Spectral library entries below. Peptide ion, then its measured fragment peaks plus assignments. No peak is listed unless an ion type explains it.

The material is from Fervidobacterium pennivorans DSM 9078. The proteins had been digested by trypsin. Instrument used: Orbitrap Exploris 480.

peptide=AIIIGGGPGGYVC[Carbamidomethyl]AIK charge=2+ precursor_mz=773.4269
129.102, 100 "y1-H2O"; 130.086, 24 "y1-NH3"; 136.075, 85 "imm Y"; 147.113, 47 "y1"; 157.133, 38 "a2"; 185.128, 88 "b2"; 228.135, 18 "int IGG"; 298.212, 63 "b3";
482.752, 13 "y9++"; 491.268, 21 "y4"; 590.335, 11 "y5"; 810.420, 12 "y7"; 867.447, 13 "y8"; 964.490, 37 "y9"; 1021.514, 18 "y10"; 1078.528, 28 "y11";
1135.554, 89 "y12"; 1248.635, 31 "y13"
Est. probability: 99%

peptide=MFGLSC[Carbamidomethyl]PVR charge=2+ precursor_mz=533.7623
120.081, 100 "imm F"; 133.043, 2 "imm C(cam)"; 175.118, 10 "y1"; 251.121, 27 "a2"; 279.115, 5 "b2"; 336.136, 7 "b3"; 354.213, 4 "y3-NH3"; 371.239, 5 "y3";
531.273, 6 "y4"; 618.302, 15 "y5"; 731.391, 5 "y6"; 788.407, 40 "y7"; 935.475, 14 "y8"
Est. probability: 99%